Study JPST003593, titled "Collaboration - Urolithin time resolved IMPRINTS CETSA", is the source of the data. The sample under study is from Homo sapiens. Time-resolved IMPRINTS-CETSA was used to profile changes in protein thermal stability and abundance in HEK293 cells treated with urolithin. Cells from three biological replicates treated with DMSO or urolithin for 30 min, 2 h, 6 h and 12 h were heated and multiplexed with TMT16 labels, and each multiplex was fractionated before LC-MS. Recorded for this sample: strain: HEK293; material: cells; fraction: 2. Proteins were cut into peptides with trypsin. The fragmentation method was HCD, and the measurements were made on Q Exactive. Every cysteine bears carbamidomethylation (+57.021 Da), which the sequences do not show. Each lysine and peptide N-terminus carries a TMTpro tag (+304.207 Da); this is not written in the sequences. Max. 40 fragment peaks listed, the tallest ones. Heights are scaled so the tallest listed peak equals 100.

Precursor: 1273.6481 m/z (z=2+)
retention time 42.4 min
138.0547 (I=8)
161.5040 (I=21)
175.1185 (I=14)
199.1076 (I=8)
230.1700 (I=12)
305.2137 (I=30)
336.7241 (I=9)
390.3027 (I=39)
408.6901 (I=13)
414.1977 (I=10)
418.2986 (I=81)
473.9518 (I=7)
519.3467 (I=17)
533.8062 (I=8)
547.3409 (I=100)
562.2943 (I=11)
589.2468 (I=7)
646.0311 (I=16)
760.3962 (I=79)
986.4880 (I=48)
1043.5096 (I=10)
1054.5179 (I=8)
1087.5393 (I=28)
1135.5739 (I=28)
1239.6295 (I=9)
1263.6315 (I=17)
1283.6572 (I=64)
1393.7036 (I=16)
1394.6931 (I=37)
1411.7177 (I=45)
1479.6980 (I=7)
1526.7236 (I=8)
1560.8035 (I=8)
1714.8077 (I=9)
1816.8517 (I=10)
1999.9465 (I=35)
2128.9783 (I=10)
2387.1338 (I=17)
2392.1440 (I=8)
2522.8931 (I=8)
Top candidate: LEPSTSTDQPVTPEPTSQATR
Assignment confidence: very high
Could also be: none in contention
Modified residues: only the fixed ones; Chemical formula: C101[13C]7H177N27[15N]2O41; Theoretical neutral mass: 2545.2832 Da; Precursor error: -0.6 ppm; Intensity explained: 82%; Bonds covered: 11 of 20; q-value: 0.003; Precursor neutral mass: 2545.282 Da; Residues whose order the peaks leave open: P3-T5, S6-T7, P10-V11, P13-E14, P15-T16, S17-T20
Peak assignments:
547.3409  b_2+
418.2986  b_1+
760.3962  y_7+
1283.6572  y_12+
986.4880  y_9+
1411.7177  y_13+
390.3027  a_1+
1394.6931  y_13-NH3+
1999.9465  y_19+
305.2137  intact tag
1135.5739  b_8+
1087.5393  y_10+
519.3467  a_2+
1263.6315  b_9+
1393.7036  y_13-H2O+
175.1185  y_1+
562.2943  y_5+
414.1977  int. PTSQ
2128.9783  y_20+
1714.8077  y_16+
199.1076  int. TP
1560.8035  b_12+
1526.7236  y_14+
589.2468  int. PSTSTD